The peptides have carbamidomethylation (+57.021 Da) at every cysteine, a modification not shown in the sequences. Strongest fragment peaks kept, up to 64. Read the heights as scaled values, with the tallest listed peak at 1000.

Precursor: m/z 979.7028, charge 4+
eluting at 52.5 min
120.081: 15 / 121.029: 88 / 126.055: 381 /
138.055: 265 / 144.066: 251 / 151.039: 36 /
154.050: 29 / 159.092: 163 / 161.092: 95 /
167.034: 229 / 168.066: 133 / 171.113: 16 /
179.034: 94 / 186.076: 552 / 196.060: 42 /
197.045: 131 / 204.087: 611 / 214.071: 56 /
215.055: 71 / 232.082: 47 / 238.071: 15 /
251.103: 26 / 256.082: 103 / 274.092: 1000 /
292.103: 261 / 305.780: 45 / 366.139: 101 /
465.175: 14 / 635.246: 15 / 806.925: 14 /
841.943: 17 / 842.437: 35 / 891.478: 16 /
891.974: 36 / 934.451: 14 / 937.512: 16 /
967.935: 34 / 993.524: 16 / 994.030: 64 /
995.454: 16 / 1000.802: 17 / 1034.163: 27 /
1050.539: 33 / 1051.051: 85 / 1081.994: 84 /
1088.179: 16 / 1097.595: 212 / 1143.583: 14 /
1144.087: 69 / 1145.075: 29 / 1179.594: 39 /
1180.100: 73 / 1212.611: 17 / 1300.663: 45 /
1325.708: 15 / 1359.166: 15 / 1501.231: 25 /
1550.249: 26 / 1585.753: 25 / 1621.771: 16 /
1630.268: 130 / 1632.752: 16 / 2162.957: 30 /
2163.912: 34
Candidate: unassigned
Measured neutral mass: 3914.782 Da

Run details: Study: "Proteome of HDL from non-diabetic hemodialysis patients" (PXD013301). Sample organism: Homo sapiens. Recorded for this sample: material: HDL from plasma; clinical group: hemodialysis, non-diabetic. The proteins underwent trypsin digestion. The data come from Q Exactive.